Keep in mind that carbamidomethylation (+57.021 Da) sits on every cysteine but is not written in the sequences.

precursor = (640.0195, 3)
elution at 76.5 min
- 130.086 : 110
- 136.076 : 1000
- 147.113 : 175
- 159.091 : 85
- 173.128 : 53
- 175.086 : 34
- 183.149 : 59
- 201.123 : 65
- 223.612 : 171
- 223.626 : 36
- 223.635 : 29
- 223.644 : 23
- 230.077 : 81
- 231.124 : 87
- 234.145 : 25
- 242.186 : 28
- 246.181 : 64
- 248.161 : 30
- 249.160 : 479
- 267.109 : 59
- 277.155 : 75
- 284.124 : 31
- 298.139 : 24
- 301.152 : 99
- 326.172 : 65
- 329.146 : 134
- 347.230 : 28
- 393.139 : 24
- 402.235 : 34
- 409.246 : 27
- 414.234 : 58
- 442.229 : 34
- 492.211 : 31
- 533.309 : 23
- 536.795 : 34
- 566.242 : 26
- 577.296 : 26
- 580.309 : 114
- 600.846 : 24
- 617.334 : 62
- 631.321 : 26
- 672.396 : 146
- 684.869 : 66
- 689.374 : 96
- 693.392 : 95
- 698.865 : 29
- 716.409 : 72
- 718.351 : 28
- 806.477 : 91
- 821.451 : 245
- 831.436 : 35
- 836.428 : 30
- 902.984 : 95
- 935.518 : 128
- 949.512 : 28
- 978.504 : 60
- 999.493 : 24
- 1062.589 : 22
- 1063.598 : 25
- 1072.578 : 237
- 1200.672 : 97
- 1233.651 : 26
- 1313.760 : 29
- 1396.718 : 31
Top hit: LYGGDVLKHEILGNYVK (firm, 99%)
Modifications: none | Molecular formula: C89H140N22O25 | Calculated mass: 1917.0360 Da | Error: +0.4 ppm | Protein match: Glutamyl-tRNA(Gln) amidotransferase subunit A (KK1_007022, A0A151U4X2) | Residues: 229-245 | Taxon: Cajanus cajan
Fragment ions:
* 130.086 = y1-NH3+
* 136.076 = imm Y
* 147.113 = y1+
* 230.077 = internal-GGD
* 242.186 = internal-LK
* 246.181 = y2+
* 249.160 = a2+
* 267.109 = internal-HE
* 277.155 = b2+
* 329.146 = internal-GGDV
* 393.139 = internal-YGGD
* 409.246 = y3+
* 536.795 = y9++
* 580.309 = y5+
* 600.846 = y10++
* 689.374 = b13-H2O++
* 693.392 = y6+
* 806.477 = y7+
* 821.451 = y15++
* 902.984 = y16++
* 935.518 = y8+
* 1072.578 = y9+
* 1200.672 = y10+
* 1313.760 = y11+

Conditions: The sample was obtained from Cajanus cajan. Experimental condition: material: leaf. Proteolysis was carried out with trypsin. Data acquired on Q Exactive HF.